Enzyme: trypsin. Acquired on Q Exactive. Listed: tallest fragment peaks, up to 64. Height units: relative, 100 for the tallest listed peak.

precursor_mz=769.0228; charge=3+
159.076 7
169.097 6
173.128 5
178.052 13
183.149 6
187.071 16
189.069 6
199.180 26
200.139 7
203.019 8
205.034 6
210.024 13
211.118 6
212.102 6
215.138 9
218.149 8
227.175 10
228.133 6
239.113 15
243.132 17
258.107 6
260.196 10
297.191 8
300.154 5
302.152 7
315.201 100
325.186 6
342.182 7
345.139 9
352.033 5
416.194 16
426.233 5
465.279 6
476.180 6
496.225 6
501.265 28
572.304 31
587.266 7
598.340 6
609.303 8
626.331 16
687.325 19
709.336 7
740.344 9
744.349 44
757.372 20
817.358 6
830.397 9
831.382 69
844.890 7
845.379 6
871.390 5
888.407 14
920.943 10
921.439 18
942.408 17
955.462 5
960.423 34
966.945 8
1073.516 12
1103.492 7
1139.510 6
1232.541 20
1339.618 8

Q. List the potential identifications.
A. MGINPIMMSAGELESGN(deam)AGEPAK
Probability correct: 0.99

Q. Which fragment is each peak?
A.
ion	m/z
y_2	218.15
y_3	315.20
y_5	501.27
y_6	572.30
y_7	687.33
y_8	744.35
y_9	831.38
y_10	960.42
y_11	1073.52
b_2	189.07
b_3	302.15
b_4	416.19
b_6	626.33
b_7	757.37
b_8	888.41
b_11	1103.49
b_12	1232.54
y_2-H2O	200.14
y_3-H2O	297.19
y_4-H2O	426.23
y_10-H2O	942.41
b_5-NH3	496.23
b_6-NH3	609.30
b_7-NH3	740.34
b_8-NH3	871.39
a_6	598.34
int. SA	159.08
int. PA	169.10
int. GE	187.07
int. NP	212.10
int. EL-CO	215.14
int. IN	228.13
int. EL	243.13
int. AGE	258.11
int. GEL	300.15
int. INP	325.19
int. PIM	342.18
int. SAGE	345.14

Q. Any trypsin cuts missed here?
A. No missed sites.

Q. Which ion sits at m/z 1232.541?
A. At m/z 1232.541 the ion is b_12, which denotes the first 12 residues (MGINPIMMSAGE), charge 1+.

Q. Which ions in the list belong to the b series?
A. b2, b3, b4, b6, b7, b8, b11 and b12.

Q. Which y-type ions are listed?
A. y2, y3, y5, y6, y7, y8, y9, y10 and y11.